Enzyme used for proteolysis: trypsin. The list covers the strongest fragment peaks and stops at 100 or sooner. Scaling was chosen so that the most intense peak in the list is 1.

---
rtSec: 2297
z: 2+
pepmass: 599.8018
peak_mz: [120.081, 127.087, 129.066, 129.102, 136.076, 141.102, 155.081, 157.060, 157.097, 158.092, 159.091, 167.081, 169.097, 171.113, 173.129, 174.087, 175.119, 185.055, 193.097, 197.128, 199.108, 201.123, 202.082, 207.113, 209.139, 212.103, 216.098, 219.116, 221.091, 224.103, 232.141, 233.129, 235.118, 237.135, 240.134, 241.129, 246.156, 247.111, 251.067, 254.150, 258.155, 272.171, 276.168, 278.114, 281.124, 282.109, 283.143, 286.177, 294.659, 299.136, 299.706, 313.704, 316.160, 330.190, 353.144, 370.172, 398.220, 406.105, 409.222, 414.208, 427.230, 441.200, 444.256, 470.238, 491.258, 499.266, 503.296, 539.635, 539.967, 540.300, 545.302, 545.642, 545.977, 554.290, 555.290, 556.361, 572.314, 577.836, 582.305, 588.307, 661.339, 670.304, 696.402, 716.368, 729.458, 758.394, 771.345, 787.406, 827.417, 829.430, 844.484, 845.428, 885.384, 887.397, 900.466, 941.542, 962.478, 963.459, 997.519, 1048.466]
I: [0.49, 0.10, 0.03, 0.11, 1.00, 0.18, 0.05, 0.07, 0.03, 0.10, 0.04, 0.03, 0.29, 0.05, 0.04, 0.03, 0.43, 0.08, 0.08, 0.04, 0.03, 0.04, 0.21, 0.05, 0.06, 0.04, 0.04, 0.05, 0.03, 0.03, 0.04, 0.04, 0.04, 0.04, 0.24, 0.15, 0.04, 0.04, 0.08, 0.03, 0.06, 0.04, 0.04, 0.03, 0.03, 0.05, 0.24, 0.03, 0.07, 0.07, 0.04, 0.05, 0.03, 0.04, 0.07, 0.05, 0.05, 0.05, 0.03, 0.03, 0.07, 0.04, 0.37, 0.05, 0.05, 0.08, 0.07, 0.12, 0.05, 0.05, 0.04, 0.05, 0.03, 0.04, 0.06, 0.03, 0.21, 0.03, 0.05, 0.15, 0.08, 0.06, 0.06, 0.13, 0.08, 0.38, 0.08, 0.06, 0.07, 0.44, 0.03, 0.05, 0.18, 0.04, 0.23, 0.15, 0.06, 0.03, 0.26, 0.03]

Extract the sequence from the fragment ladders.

Neutral precursor mass: 1197.589 Da, from m/z 599.8018 at charge 2+.

y ions in order from the C-terminus, measured from water plus a proton (19.018):
y1 175.119: +156.101 = R
y2 246.156: +71.037 = A
y4 444.256: +198.100 = perhaps P + T (order unknown)
y5 572.314: +128.058 = Q
y6 758.394: +186.080 = W
y7 829.430: +71.036 = A
y8 900.466: +71.036 = A
y9 997.519: +97.053 = P
Interval from the last y ion to the full peptide (MH+): 201.08 = perhaps N + S (order unknown)

Reading the b ions from the N-terminus, with a proton (1.007) as the start:
b2 202.082: +201.075 = perhaps N + S (order unknown)
b3 299.136: +97.054 = P
b4 370.172: +71.036 = A

Together the steps give {201.075}PAAWQ{198.100}AR, with each open stretch written as its mass.

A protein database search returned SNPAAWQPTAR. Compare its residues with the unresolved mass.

The gap of 201.075 is SN, calculated 201.075.
The gap of 198.100 is PT, calculated 198.100.
The whole peptide comes to 1197.589 Da, against 1197.589 measured.

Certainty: firm, 99%
Assignments:
y1-NH3+ 158.092
imm(W) 159.091
a2+ 174.087
y1+ 175.119
b2-NH3+ 185.055
b2+ 202.082
int PAA 240.134
y2+ 246.156
b3-H2O+ 281.124
b3-NH3+ 282.109
b3+ 299.136
b4-NH3+ 353.144
b4+ 370.172
y4-NH3+ 427.230
y4+ 444.256
y9++ 499.266
y5-NH3+ 555.290
y5+ 572.314
y6+ 758.394
y7+ 829.430
y8+ 900.466
y9+ 997.519